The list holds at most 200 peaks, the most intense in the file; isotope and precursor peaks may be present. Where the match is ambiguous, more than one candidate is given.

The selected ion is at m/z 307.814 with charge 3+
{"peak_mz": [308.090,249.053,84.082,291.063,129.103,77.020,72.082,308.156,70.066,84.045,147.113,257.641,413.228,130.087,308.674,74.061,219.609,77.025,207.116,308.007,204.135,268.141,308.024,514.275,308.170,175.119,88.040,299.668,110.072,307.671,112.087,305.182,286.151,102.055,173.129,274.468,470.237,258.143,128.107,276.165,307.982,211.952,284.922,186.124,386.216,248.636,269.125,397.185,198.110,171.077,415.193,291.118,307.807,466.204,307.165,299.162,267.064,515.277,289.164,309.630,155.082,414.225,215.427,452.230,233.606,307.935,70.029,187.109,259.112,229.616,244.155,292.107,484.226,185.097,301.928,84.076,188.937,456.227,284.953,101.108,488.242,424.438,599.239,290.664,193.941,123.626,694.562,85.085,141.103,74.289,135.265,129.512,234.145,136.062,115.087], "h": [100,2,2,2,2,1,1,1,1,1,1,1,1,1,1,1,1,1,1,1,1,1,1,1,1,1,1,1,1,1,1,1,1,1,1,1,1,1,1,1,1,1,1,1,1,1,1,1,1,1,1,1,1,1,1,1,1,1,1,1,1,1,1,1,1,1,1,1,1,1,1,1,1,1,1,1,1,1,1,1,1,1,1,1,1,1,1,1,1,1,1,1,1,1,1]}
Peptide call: ERESDTGK
Assignment confidence: highly likely, 90%
Mods: none
Chemical formula: C35H60N12O17
Bond coverage: 5 of 7
Stretches of unproven order: E1-R2, S4-D5
Fragment matches: 147.113 is y1 | 74.061 is y1++ | 204.135 is y2 | 305.182 is y3 | 286.151 is b2 | 415.193 is b3 | 129.103 is y1-H2O | 130.087 is y1-NH3 | 186.124 is y2-H2O | 187.109 is y2-NH3 | 268.141 is b2-H2O | 269.125 is b2-NH3 | 397.185 is b3-H2O | 599.239 is b5-H2O | 102.055 is a1 | 84.045 is immonium E-H2O | 84.082 is immonium K-NH3 | 88.040 is immonium D | 101.108 is immonium K | 112.087 is immonium R-NH3 | 85.085 is immonium K-NH3 13C

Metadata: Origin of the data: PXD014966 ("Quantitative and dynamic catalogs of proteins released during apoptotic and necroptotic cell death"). Species: Homo sapiens. The sample: time: 7 h; method: label-free. Peptides were generated by digestion with trypsin. Precursors were fragmented using HCD.